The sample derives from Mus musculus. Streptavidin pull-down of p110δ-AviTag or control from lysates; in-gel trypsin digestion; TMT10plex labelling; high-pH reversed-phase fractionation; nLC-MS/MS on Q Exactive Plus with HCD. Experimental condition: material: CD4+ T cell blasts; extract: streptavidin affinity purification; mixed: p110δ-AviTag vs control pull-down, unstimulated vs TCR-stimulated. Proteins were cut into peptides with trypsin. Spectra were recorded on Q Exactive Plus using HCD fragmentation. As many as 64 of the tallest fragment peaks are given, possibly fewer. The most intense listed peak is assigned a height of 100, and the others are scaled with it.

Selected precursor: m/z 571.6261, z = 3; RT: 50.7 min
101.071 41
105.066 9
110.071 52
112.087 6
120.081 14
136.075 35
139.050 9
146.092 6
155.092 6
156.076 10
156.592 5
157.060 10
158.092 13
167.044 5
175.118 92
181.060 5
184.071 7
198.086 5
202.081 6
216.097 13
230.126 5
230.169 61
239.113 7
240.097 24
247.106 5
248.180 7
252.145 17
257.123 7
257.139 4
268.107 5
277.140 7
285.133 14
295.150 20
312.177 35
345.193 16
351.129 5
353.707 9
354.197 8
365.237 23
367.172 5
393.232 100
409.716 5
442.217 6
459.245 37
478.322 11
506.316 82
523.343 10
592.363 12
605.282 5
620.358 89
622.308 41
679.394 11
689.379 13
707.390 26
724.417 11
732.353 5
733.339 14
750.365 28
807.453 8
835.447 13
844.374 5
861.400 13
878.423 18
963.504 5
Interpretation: [TMT6plex]-YLNSQQQYFHR (confident)
Modifications: a TMT 6/10/11-plex tag on the N-terminus | Elemental formula: C75[13C]4H114N21[15N]O21 | Theoretical neutral mass: 1711.8633 Da | Share of listed intensity explained: 83% | Backbone bonds with an ion: 10 of 10 | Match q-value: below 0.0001 | Protein: Nuclear factor related to kappa-B-binding protein (Nfrkb, Q6PIJ4) | Position in protein: 135-145 | Precursor neutral mass: 1711.856 Da | Stretches of unproven order: none
Peak identities:
101.07  immonium Q
110.07  immonium H
112.09  immonium R-NH3
120.08  immonium F
136.08  immonium Y
156.59  y2^2+
158.09  y1-NH3
175.12  y1
184.07  internal NS-H2O
198.09  internal SQ-H2O
202.08  internal NS
216.10  internal SQ
230.13  y3^2+
230.17  intact tag
257.12  internal QQ
257.14  internal FH-CO
285.13  internal FH
295.15  y2-NH3
312.18  y2
365.24  a1
367.17  y5-NH3^2+
393.23  b1
442.22  y3-NH3
459.25  y3
478.32  a2
506.32  b2
592.36  a3
605.28  y4-NH3
620.36  b3
622.31  y4
679.39  a4
689.38  b4-H2O
707.39  b4
733.34  y5-NH3
750.37  y5
807.45  a5
835.45  b5
861.40  y6-NH3
878.42  y6
963.50  b6